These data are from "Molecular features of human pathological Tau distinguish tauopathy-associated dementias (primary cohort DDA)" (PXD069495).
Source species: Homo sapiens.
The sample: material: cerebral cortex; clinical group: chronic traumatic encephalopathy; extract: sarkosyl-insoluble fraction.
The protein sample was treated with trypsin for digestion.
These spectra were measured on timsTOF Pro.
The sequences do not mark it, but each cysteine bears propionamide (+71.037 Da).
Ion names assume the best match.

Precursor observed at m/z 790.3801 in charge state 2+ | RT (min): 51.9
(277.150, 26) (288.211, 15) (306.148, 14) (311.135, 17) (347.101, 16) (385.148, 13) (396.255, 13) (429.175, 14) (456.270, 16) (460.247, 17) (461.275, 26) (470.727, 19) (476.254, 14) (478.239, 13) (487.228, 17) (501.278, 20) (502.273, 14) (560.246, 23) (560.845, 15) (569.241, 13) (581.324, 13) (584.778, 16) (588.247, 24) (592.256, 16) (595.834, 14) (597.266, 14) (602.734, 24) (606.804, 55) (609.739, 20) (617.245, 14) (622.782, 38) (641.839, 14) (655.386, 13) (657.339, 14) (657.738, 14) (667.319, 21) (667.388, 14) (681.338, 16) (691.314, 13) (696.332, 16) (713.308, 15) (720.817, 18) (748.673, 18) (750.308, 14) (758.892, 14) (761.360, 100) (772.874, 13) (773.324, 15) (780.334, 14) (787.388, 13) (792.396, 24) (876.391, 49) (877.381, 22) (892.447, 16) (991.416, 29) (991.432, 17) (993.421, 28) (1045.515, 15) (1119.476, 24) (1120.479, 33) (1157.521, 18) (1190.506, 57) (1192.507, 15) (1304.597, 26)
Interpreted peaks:
761.360 → y6
876.391 → y7 +D
991.416 → y8 +D
1119.476 → y9 +Q
560.246 → y9++
1190.506 → y10 +A
277.150 → b2 +LY
461.275 → b4 +LA
476.254 → int(YLAQ)
1120.479 → y9 iso1
Candidate: LYLAQDDPDSCLR
Confidence in the match: confident, 99%
Modified residues: only the fixed ones; Calculated mass: 1578.7348 Da; Precursor error: +6.9 ppm; Intensity explained: 29%; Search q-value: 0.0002; From protein: Tetratricopeptide repeat protein 21B (TTC21B, Q7Z4L5); Taxon: Homo sapiens; Measured neutral mass: 1578.746 Da